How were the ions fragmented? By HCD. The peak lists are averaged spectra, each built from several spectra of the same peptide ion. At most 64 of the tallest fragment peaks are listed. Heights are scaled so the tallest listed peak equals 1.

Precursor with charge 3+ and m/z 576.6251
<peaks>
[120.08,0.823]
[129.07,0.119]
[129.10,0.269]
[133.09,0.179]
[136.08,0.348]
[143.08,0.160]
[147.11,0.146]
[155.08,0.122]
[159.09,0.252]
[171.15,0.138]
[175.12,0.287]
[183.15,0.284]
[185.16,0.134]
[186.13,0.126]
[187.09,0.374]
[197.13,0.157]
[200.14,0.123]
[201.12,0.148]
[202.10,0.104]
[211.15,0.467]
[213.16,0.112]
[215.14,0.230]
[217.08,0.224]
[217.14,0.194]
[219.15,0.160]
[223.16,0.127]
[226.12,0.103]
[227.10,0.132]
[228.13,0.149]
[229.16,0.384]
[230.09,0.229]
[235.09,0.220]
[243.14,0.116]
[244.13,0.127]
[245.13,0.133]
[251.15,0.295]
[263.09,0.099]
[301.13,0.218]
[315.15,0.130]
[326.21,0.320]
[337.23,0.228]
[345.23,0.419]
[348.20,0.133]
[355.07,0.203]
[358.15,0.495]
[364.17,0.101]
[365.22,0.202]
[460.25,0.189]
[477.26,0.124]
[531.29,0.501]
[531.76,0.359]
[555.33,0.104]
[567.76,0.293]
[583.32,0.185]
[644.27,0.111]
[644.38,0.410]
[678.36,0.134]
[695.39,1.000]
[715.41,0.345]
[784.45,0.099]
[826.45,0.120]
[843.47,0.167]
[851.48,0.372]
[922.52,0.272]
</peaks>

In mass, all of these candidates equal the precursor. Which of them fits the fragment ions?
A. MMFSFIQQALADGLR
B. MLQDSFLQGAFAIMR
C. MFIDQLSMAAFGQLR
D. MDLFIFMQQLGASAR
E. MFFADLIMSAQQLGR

(A)

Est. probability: 99%
What each peak is: y1 = 175.12, y3 = 345.23, y4 = 460.25, y5 = 531.29, y6 = 644.38, y7 = 715.41, y8 = 843.47, b2 = 263.09, b5 = 644.27, y8-NH3 = 826.45, a2 = 235.09, immonium F = 120.08